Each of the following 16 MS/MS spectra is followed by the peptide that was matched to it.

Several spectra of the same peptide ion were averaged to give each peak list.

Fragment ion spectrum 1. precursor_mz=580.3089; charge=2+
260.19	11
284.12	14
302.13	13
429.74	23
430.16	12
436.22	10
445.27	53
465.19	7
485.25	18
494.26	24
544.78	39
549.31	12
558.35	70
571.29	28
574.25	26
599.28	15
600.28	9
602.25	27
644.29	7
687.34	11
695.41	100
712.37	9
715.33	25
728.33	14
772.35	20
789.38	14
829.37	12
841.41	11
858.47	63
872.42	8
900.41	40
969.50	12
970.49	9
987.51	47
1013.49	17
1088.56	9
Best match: ATEYHLGQLK
Probability: 99%
Order not shown by the fragments: none
Ions assigned: y6 695.41, y5 558.35, y7 858.47, y4 445.27, y8 987.51, b8 900.41, y9^2 544.78, precursor-18^2 571.29, b5 602.25, a5 574.25, b6 715.33, y8^2 494.26, y7^2 429.74, b7 772.35, y8-18^2 485.25, b9 1013.49, b3-18 284.12, b3 302.13, y8-18 969.50, internal-EYH 430.16, y2 260.19, a6 687.34, internal-HLGQ 436.22, y9 1088.56, y8-17 970.49, a8 872.42, b4 465.19

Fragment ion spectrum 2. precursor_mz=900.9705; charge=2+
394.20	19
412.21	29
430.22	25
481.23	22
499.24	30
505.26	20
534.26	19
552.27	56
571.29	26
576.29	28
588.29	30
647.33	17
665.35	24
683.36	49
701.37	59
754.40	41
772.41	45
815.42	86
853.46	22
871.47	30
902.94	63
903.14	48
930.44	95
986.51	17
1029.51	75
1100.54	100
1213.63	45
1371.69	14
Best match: ATVSASALAVDPAAAGSDVK
Probability: 90%
Order not shown by the fragments: A1-A5, S6-A7, P12-A13, G16-K20
Ions assigned: y12 1100.54, y10 930.44, y9 815.42, y11 1029.51, b8 701.37, b8-18 683.36, y13 1213.63, b9 772.41, b9-18 754.40, b7 588.29, b6-18 499.24, b10 871.47, b5-18 412.21, y6 576.29, b5 430.22, b10-18 853.46, y5 505.26, y7 647.33, b11 986.51, y15 1371.69

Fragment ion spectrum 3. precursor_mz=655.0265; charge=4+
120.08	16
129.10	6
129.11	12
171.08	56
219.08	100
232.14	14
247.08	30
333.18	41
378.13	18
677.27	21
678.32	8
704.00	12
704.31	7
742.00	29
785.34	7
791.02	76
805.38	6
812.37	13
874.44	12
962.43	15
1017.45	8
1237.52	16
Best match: DMFDDANGKSEGLSDETKNDDGEK
Probability: 90%
Order not shown by the fragments: D1-M2, D4-K9, S10-E11, G12-L13, S14-T17, N19-D21, G22-K24
Ions assigned: a2 219.08, y22^3 791.02, y3 333.18, b2 247.08, y21^3 742.00, y6 677.27, internal-FDD 378.13, F immonium 120.08, y11 1237.52, b18-17^2 962.43, y15^2 812.37, y9-18 1017.45, y13^2 704.31, y1-18 129.10, y7 805.38

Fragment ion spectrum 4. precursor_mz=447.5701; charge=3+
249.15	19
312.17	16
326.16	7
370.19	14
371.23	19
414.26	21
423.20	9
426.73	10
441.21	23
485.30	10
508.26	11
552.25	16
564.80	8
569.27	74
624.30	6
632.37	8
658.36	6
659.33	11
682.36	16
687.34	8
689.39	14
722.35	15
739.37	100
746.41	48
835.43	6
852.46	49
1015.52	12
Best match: DPLYLGLQEHR
Probability: 99%
Order not shown by the fragments: D1-P2, H10-R11
Ions assigned: y6 739.37, y4 569.27, y7 852.46, y3 441.21, y5 682.36, y2 312.17, y4-17 552.25, y6-17 722.35, y6^2 370.19, y8 1015.52, y8^2 508.26, b6 659.33, y7^2 426.73, y3-18 423.20, y9^2 564.80, b3 326.16, y7-17 835.43

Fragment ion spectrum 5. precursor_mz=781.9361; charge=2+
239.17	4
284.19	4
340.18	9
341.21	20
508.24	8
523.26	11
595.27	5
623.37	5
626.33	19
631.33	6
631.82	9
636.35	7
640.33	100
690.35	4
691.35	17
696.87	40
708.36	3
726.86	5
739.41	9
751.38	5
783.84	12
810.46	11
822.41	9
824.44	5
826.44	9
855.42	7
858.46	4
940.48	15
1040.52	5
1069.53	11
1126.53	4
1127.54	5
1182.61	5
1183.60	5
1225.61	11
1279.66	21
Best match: AVLPLENSLGGSIHR
Probability: 99%
Order not shown by the fragments: A1-V2, G10-R15
Ions assigned: y12^2 640.33, y13^2 696.87, y12 1279.66, y6 626.33, y9 940.48, y10 1069.53, y8 826.44, y7 739.41, internal-PLE 340.18, y12-17^2 631.82, y12-18^2 631.33, y11 13C 1183.60, b8 824.44, b6 623.37, y11 1182.61, b3 284.19

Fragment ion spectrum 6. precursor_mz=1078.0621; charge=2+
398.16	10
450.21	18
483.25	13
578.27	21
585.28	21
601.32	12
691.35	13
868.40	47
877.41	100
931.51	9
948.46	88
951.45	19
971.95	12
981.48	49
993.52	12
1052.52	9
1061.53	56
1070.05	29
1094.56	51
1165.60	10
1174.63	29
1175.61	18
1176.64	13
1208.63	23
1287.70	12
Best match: AYYILDEILIAGELQESSK
Probability: 99%
Order not shown by the fragments: A1-Y3, I4-E7, G12-E13, E16-K19
Ions assigned: y8 877.41, y9 948.46, y10 1061.53, b9 1094.56, b8 981.48, b7 868.40, y5 578.27, y4 450.21, y6 691.35, y12 1287.70, b3 398.16

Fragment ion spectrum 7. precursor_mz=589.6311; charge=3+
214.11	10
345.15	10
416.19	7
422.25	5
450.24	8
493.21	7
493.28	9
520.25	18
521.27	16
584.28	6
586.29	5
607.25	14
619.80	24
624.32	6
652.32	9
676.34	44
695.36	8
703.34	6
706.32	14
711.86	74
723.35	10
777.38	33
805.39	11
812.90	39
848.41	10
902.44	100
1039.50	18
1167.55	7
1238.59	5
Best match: AAAMALAQHPVVNASC(cam)R
Probability: 99%
Order not shown by the fragments: A14-R17
Ions assigned: y8 902.44, y13^2 711.86, y12^2 676.34, y15^2 812.90, y14^2 777.38, y11^2 619.80, y9 1039.50, y9^2 520.25, y6 706.32, y5 607.25, y7 805.39, y16^2 848.41, b4 345.15, b3 214.11, internal-LAQH 450.24, b5 416.19, y10 1167.55, y4 493.21, y13-17^2 703.34, y10^2 584.28, y11 1238.59

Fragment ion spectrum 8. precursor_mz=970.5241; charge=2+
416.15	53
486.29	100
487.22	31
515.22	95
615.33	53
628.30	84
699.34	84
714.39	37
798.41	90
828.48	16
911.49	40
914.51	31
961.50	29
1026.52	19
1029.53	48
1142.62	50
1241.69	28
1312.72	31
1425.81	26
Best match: C(cam)PSAVLAVLDSIVEPIEK
Probability: 99%
Order not shown by the fragments: C1-A4, S11-I12, P15-K18
Ions assigned: y4 486.29, b5 515.22, b8 798.41, b6 628.30, b7 699.34, y5 615.33, b4 416.15, y10 1142.62, y9 1029.53, b9 911.49, y6 714.39, y12 1312.72, a5 487.22, y8 914.51, precursor-18^2 961.50, y11 1241.69, y13 1425.81, b10 1026.52

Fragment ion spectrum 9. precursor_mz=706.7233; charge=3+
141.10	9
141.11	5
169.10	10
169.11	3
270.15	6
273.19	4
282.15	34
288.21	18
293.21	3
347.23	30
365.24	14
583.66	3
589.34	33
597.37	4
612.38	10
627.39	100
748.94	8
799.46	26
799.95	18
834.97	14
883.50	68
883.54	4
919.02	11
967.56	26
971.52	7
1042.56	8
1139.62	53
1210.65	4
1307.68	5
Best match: (ac)-AAPAPATTGDLLRVDPLELR
Probability: 90%
Order not shown by the fragments: A1-A2, T8-D10, L11-D15, P16-E18, L19-R20
Ions assigned: y5 627.39, y16^2 883.50, b3 282.15, y18^2 967.56, y14^2 799.46, y2 288.21, y15^2 834.97, y17^2 919.02, internal-AP 169.10, y10^2 612.38, internal-AP-28 141.10, y13^2 748.94, internal-PAT 270.15

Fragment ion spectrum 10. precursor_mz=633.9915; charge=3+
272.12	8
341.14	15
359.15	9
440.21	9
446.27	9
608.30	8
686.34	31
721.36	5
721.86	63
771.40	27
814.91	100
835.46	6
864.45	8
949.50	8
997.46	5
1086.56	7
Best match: DGVSVAGVEHNLFEWLK
Probability: 99%
Order not shown by the fragments: D1-G2, G7-V8, L12-E14, W15-K17
Ions assigned: y14^2 814.91, y12^2 721.86, y11^2 686.34, y13^2 771.40, b4-18 341.14, b5-18 440.21, y3 446.27, b4 359.15, y7 949.50, b3 272.12, y9^2 608.30, y15^2 864.45, y8 1086.56, y6 835.46

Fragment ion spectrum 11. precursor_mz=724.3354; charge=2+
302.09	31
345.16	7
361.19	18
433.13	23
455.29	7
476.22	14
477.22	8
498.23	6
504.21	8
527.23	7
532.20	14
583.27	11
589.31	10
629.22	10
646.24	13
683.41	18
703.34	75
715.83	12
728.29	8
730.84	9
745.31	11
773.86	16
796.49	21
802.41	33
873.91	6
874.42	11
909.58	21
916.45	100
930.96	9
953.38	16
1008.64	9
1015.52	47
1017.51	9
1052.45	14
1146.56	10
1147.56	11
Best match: DGEMVNVNLDWR
Probability: 99%
Order not shown by the fragments: D1-E3, W11-R12
Ions assigned: y7 916.45, y5 703.34, y8 1015.52, y6 802.41, b3 302.09, b4 433.13, y2 361.19, b5 532.20, y3 476.22, b6 646.24, b7 745.31, y9 13C 1147.56, y4 589.31, b6-17 629.22, y9 1146.56, b7-17 728.29, a5 504.21, y3 13C 477.22, internal-MVN 345.16

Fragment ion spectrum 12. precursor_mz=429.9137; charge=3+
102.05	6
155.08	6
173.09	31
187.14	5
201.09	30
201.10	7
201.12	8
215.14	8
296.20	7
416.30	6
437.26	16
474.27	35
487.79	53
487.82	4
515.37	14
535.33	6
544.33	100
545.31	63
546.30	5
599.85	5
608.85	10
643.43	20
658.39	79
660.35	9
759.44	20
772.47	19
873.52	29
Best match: AELTTEQVLKR
Probability: 99%
Order not shown by the fragments: L9-R11
Ions assigned: y9^2 544.33, y8^2 487.79, a2 173.09, b2 201.09, y7 873.52, y5 643.43, y6 772.47, y7^2 437.26, y4 515.37, y10^2 608.85, internal-LT 215.14, E immonium 102.05, y9-18^2 535.33, y3 416.30, y10-18^2 599.85, internal-LT-28 187.14

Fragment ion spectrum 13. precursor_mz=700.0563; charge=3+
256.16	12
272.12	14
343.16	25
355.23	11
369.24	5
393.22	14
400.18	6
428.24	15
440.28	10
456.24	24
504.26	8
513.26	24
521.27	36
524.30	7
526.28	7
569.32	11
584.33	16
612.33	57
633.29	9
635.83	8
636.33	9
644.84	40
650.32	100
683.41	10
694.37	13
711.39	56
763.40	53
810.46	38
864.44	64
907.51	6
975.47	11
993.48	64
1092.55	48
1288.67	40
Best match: AAEALGVVVPVVETLEQAFR
Probability: 99%
Order not shown by the fragments: A1-E3, A18-R20
Ions assigned: y5 650.32, y8 993.48, y7 864.44, b7 612.33, b8 711.39, y6 763.40, y9 1092.55, y11 1288.67, y11^2 644.84, b9 810.46, y4 521.27, b4 343.16, b5 456.24, b6 513.26, a7 584.33, a5 428.24, b3 272.12, y3 393.22, y12^2 694.37, internal-GVV 256.16, y8-18 975.47, internal-GVVV 355.23, a8 683.41, y5-17 633.29, y11-17^2 636.33, y11-18^2 635.83, internal-PVVET 526.28, b10 907.51, internal-LGVV 369.24

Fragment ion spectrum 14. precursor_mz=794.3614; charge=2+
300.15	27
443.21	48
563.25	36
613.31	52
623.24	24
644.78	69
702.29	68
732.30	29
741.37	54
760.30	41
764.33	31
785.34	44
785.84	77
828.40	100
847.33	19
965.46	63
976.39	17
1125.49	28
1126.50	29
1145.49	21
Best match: ALDYC(cam)HSQGIMHR
Probability: 99%
From protein: Casein kinase II subunit alpha (ACK2, P28523) | Order not shown by the fragments: A1-L2, G9-I10, M11-R13
Ions assigned: y7 828.40, precursor-17^2 785.84, y10^2 644.78, y11^2 702.29, y8 965.46, y6 741.37, y5 613.31, y3 443.21, precursor-18^2 785.34, b6 760.30, y9^2 563.25, y9 13C 1126.50, a6 732.30, y9 1125.49, b3 300.15, b5 623.24, b10 1145.49, b7 847.33

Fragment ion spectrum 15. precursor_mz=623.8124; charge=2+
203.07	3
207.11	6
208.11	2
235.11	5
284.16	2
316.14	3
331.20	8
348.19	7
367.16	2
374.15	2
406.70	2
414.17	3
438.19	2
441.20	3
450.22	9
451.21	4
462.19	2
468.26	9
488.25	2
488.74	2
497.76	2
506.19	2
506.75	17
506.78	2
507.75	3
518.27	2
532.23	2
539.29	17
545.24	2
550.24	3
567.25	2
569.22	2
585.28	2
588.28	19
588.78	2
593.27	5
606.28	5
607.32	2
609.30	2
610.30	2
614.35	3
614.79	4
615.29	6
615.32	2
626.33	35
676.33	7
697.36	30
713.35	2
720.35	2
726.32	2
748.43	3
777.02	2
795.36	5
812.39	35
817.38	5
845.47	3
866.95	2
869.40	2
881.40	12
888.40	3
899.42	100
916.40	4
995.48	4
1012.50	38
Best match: AYLSDASAHGVR
Probability: 99%
Order not shown by the fragments: G10-R12
Ions assigned: y9 899.42, y10 1012.50, y6 626.33, y8 812.39, y7 697.36, y11^2 588.28, y10^2 506.75, y5 539.29, y9-18 881.40, y9^2 450.22, y4 468.26, y3 331.20, b3 348.19, a2 207.11, precursor-17^2 615.29, y8-17 795.36, precursor-18^2 614.79, b9 916.40, y10-17 995.48, a9 888.40, internal-LSD 316.14, b5 550.24, internal-SD 203.07, y9-18^2 441.20, y11^2 13C 588.78, b5-18 532.23, y8^2 406.70, y6-17 609.30

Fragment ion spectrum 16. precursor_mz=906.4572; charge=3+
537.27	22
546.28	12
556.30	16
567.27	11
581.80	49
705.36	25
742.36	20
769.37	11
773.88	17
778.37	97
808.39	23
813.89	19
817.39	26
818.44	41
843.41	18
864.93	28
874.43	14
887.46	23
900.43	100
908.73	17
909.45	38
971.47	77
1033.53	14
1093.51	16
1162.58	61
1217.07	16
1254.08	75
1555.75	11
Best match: AHPVGATAISWAPATDSIAGTGEFVYK
Probability: 90%
Order not shown by the fragments: A1-A8, S10-W11, P13-D16, G22-E23, F24-K27
Ions assigned: y8 900.43, y15^2 778.37, y9 971.47, b12 1162.58, b12^2 581.80, b9 818.44, b19^2 909.45, b18-18^2 864.93, b17^2 817.39, b8 705.36, b10-18 887.46, b17-18^2 808.39, b11-18^2 537.27, y6 742.36, y16^2 813.89, y7 843.41, b16^2 773.88, y4 556.30, b11^2 546.28, y15-18^2 769.37, y15 1555.75

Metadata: The biological source of the sample is Zea mays. Fragmented using CID.